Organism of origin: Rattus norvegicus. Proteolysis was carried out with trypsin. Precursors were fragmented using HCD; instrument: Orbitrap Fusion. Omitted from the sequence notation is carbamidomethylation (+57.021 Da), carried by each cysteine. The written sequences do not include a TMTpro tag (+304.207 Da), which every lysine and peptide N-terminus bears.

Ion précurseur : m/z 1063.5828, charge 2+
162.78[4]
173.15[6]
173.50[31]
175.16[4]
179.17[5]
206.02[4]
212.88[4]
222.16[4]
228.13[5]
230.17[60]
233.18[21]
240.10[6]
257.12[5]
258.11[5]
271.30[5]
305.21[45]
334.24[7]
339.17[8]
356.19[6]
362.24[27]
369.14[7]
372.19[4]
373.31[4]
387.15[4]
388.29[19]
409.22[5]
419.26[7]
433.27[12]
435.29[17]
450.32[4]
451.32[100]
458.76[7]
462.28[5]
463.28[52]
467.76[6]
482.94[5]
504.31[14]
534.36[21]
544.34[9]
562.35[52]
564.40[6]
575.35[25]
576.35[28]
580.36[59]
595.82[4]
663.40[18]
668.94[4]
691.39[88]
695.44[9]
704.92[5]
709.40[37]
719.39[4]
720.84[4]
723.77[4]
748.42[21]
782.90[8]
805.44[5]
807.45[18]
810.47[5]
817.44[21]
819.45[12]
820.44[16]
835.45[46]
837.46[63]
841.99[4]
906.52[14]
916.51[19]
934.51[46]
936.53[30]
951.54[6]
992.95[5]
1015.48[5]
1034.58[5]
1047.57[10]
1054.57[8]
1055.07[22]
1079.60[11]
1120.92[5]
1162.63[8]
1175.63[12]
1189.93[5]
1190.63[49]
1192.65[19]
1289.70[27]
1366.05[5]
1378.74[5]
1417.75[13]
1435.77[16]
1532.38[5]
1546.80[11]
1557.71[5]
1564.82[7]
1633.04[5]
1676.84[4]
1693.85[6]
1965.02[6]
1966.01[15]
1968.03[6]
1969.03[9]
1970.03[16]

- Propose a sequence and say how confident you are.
  GTVEGSVQQVQEEK
Confidence: firm
Also possible: -

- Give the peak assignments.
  {"internal-VQ": 228.13, "internal-QE-H2O": 240.10, "internal-QQ": 257.12, "internal-QE": 258.11, "intact tag": 305.21, "a(1)": 334.24, "internal-VQQ": 356.19, "b(1)": 362.24, "internal-QEE-H2O": 369.14, "internal-GSVQ": 372.19, "internal-QEE": 387.15, "a(2)": 435.29, "y(1)": 451.32, "b(2)": 463.28, "a(3)": 534.36, "b(3)-H2O": 544.34, "b(3)": 562.35, "y(2)": 580.36, "a(4)": 663.40, "b(4)": 691.39, "y(3)": 709.40, "b(5)": 748.42, "a(6)": 807.45, "b(6)-H2O": 817.44, "y(4)-H2O": 819.45, "y(4)-NH3": 820.44, "b(6)": 835.45, "y(4)": 837.46, "a(7)": 906.52, "b(7)-H2O": 916.51, "b(7)": 934.51, "y(5)": 936.53, "y(6)-NH3": 1047.57, "p-H2O^2": 1054.57, "p-NH3^2": 1055.07, "a(9)": 1162.63, "y(7)-NH3": 1175.63, "b(9)": 1190.63, "y(7)": 1192.65, "b(10)": 1289.70, "y(9)": 1378.74, "b(11)": 1417.75, "y(10)": 1435.77, "b(12)": 1546.80, "y(11)": 1564.82}

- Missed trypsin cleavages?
  The peptide contains none.

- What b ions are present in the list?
  b1, b2, b3, b4, b5, b6, b7, b9, b10, b11 and b12.

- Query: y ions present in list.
  y1, y2, y3, y4, y5, y7, y9, y10 and y11.